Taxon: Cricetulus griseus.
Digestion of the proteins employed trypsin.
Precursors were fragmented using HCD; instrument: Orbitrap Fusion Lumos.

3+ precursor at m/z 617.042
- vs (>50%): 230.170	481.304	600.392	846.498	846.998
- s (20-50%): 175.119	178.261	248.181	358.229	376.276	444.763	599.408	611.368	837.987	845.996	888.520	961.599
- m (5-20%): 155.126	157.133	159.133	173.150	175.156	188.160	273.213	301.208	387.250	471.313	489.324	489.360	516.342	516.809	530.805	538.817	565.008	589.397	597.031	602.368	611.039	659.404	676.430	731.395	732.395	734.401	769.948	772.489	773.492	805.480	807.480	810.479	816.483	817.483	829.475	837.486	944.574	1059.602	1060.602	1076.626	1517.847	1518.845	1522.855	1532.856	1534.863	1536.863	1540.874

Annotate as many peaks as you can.
230.170 intact tag
481.304 y7²⁺
444.763 b4²⁺
611.368 parent-NH3³⁺
888.520 b4
961.599 y7
175.119 y1
387.250 b3²⁺
538.817 y8²⁺
773.492 b3
1076.626 y8
301.208 b1
676.430 y4
530.805 b6²⁺
273.213 a1
944.574 y7-NH3
611.039 parent-H2O³⁺
659.404 y4-NH3
1060.602 b6
589.397 y3
1059.602 y8-NH3
772.489 y5-NH3

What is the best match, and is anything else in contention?
[+229.1629]-AK[+229.1629]DDATLSGK[+229.1629]R
Reliability: 0.99

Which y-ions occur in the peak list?
y1, y3, y4, y7 and y8.

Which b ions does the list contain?
b1, b3, b4 and b6.

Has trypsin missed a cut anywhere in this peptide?
The number of missed sites is 2: after K2 and K10.